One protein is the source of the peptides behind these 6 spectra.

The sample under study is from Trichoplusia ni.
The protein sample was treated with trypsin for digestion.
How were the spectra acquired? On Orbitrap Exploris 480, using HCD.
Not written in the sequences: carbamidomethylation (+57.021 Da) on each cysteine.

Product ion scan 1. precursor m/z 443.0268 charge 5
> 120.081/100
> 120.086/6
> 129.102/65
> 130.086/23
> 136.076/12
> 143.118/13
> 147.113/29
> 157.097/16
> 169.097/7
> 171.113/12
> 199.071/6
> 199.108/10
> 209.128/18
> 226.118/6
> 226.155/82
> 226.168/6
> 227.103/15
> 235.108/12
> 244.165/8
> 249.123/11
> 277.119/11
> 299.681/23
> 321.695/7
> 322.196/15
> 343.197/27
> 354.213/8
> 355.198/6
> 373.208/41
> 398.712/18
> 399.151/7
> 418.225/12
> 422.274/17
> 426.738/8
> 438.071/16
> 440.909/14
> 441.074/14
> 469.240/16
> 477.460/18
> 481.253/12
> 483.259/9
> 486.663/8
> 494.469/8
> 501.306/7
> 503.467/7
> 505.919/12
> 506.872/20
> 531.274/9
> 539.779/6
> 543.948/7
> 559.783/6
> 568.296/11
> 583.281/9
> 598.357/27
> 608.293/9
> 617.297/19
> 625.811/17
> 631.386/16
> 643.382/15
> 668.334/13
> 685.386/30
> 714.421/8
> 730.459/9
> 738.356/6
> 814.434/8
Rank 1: KPQDNLRPEGDFESPKPEK
Match confidence: 99%
Matched peaks: y1+ 147.113, y3+ 373.208, y4+ 501.306, y5+ 598.357, y5++ 299.681, y6+ 685.386, y6++ 343.197, y7+ 814.434, y8++ 481.253, y13+++ 505.919, b2+ 226.155, b3+ 354.213, b4+ 469.240, b5+ 583.281, b7++ 426.738, b9++ 539.779, b10++ 568.296, b11++ 625.811, y1-H2O+ 129.102, y1-NH3+ 130.086, y3-H2O+ 355.198, y7-H2O++ 398.712, b2-NH3+ 209.128, b3-NH3++ 169.097, b4-H2O++ 226.118, b7-NH3++ 418.225, b9-NH3++ 531.274, b10-NH3++ 559.783, b11-NH3++ 617.297, PE-CO internal 199.108, PE internal 227.103, FE-CO internal 249.123, FE internal 277.119, PEGD internal 399.151, immonium F 120.081

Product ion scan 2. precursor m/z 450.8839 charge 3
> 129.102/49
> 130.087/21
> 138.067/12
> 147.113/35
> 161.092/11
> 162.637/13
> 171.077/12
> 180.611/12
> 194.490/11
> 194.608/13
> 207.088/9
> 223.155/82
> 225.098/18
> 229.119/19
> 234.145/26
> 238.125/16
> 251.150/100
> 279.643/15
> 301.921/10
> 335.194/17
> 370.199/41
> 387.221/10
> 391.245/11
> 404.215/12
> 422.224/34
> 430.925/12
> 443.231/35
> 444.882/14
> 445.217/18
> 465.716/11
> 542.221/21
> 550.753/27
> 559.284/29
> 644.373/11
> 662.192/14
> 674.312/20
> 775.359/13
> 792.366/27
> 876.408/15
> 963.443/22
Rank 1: HLHSTTDHSTSK
Match confidence: 99%
Matched peaks: y1+ 147.113, y2+ 234.145, y3+ 335.194, y4+ 422.224, y5+ 559.284, y6+ 674.312, y7+ 775.359, y8+ 876.408, y9+ 963.443, y10++ 550.753, b2+ 251.150, b3++ 194.608, b4++ 238.125, b7+ 792.366, y1-H2O+ 129.102, y1-NH3+ 130.087, y4-H2O+ 404.215, b3-H2O+ 370.199, b4-H2O++ 229.119, b5-H2O++ 279.643, a2+ 223.155, precursor-H2O+++ 444.882, HS-H2O internal 207.088, HS internal 225.098, precursor-H2O+++ isotope 445.217

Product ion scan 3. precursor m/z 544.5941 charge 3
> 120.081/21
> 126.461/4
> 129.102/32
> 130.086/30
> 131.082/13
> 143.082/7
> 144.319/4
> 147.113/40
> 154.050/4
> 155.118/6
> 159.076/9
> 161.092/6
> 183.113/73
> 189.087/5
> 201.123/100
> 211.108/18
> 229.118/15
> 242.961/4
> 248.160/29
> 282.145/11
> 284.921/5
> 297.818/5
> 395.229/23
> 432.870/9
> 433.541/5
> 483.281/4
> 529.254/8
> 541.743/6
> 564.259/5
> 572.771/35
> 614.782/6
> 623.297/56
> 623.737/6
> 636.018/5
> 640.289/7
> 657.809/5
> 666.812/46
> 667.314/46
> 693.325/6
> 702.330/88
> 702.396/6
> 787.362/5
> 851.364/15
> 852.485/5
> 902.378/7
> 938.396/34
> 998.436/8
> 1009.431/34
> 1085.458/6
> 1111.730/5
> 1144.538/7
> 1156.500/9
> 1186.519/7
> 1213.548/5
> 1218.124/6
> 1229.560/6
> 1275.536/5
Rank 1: EVASTSNRYGGDFTK
Match confidence: 99%
Matched peaks: y1+ 147.113, y2+ 248.160, y3+ 395.229, y7+ 787.362, y9++ 529.254, y10+ 1144.538, y10++ 572.771, y11++ 623.297, y12++ 666.812, y13++ 702.330, b2+ 229.118, y1-H2O+ 129.102, y1-NH3+ 130.086, y10-NH3++ 564.259, y11-NH3++ 614.782, y12-H2O++ 657.809, y13-H2O++ 693.325, b2-H2O+ 211.108, b3-H2O+ 282.145, a2+ 201.123, AS-CO internal 131.082, AS internal 159.076, ST-CO internal 161.092, ST internal 189.087, immonium F 120.081, y12++ isotope 667.314

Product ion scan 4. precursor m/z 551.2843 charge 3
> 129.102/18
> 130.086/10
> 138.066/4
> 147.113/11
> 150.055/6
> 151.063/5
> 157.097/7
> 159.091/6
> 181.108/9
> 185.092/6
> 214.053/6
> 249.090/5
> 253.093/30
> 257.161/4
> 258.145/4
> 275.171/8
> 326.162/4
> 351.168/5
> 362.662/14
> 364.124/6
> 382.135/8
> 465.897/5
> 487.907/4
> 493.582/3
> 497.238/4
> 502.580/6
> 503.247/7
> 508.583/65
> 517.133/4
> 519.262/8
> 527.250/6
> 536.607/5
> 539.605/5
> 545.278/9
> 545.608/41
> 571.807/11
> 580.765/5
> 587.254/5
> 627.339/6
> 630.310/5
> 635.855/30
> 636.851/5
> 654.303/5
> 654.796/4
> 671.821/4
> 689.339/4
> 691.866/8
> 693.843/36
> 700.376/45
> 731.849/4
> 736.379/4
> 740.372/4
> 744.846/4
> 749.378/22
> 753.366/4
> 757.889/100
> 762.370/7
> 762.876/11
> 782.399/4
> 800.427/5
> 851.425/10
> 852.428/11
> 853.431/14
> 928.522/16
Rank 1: HDEWRPAERVTQK
Match confidence: 99%
Matched peaks: y1+ 147.113, y2+ 275.171, y8+ 928.522, y10++ 635.855, y11++ 700.376, y12++ 757.889, b2+ 253.093, b3+ 382.135, b5++ 362.662, b11++ 689.339, b12++ 753.366, y1-H2O+ 129.102, y1-NH3+ 130.086, y2-H2O+ 257.161, y2-NH3+ 258.145, y10-NH3++ 627.339, y11-NH3++ 691.866, y12-NH3++ 749.378, b3-H2O+ 364.124, b9-NH3++ 580.765, b12-NH3++ 744.846, precursor-H2O+++ 545.278, precursor-NH3+++ 545.608, DEWR internal 587.254, immonium W 159.091

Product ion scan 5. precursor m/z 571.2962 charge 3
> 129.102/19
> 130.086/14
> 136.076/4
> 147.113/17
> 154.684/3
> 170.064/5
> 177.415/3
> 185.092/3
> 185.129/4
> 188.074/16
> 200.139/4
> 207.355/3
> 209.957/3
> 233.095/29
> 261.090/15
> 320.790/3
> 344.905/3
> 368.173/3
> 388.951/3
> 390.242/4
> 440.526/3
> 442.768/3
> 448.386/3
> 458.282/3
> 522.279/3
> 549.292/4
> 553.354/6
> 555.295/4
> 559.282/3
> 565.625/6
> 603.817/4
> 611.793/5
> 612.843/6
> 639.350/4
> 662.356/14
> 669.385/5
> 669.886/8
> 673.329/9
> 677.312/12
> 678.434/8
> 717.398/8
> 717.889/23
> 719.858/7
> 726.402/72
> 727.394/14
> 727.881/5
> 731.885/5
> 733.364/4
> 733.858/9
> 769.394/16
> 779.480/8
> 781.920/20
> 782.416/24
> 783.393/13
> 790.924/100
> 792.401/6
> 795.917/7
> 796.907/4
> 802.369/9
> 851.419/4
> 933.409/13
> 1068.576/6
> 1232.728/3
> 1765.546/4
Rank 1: MENIRSSDTYRLVK
Match confidence: 99%
Matched peaks: y1+ 147.113, y5+ 678.434, y6+ 779.480, y6++ 390.242, y9+ 1068.576, y10++ 612.843, y11++ 669.385, y12++ 726.402, y13++ 790.924, b2+ 261.090, b8+ 933.409, b11++ 677.312, b12++ 733.858, b13++ 783.393, y1-H2O+ 129.102, y1-NH3+ 130.086, y12-H2O++ 717.398, y12-NH3++ 717.889, y13-H2O++ 781.920, y13-NH3++ 782.416, a2+ 233.095, precursor-NH3+++ 565.625, immonium Y 136.076

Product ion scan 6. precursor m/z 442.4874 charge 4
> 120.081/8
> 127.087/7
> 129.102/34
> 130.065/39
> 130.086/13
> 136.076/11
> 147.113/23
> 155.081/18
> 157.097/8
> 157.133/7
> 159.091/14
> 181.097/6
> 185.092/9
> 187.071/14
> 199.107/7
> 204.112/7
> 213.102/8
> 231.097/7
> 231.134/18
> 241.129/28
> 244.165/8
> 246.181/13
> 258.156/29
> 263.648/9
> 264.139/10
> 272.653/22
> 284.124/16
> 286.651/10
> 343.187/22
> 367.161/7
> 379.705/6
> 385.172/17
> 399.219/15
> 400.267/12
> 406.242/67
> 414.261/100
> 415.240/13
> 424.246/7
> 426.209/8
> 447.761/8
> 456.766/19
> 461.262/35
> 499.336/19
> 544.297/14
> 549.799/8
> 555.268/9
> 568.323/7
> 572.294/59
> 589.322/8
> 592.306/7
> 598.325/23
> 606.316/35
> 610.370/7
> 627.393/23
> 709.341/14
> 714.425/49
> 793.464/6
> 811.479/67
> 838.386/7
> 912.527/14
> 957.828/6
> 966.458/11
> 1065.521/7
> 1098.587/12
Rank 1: TRWQPGETPSQVRPK
Match confidence: 99%
Matched peaks: y1+ 147.113, y2+ 244.165, y3+ 400.267, y4+ 499.336, y5+ 627.393, y6+ 714.425, y7+ 811.479, y7++ 406.242, y8+ 912.527, y8++ 456.766, y10+ 1098.587, y10++ 549.799, y11++ 598.325, y11+++ 399.219, b2+ 258.156, b4+ 572.294, b4++ 286.651, y1-H2O+ 129.102, y1-NH3+ 130.086, y5-NH3+ 610.370, y7-H2O+ 793.464, y8-H2O++ 447.761, y11-H2O++ 589.322, b2-NH3+ 241.129, b4-NH3+ 555.268, b6-NH3+ 709.341, b7-NH3+ 838.386, a4+ 544.297, PG-CO internal 127.087, PG internal 155.081, PS-CO internal 157.097, TP-H2O internal 181.097, PS internal 185.092, GE internal 187.071, TP internal 199.107, ET internal 231.097, PGE internal 284.124, RW internal 343.187, PGET internal 385.172, PSQVR internal 568.323, immonium W 159.091

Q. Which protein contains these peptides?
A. Titin isoform X1 (LOC113495447, A0A7E5VNR1).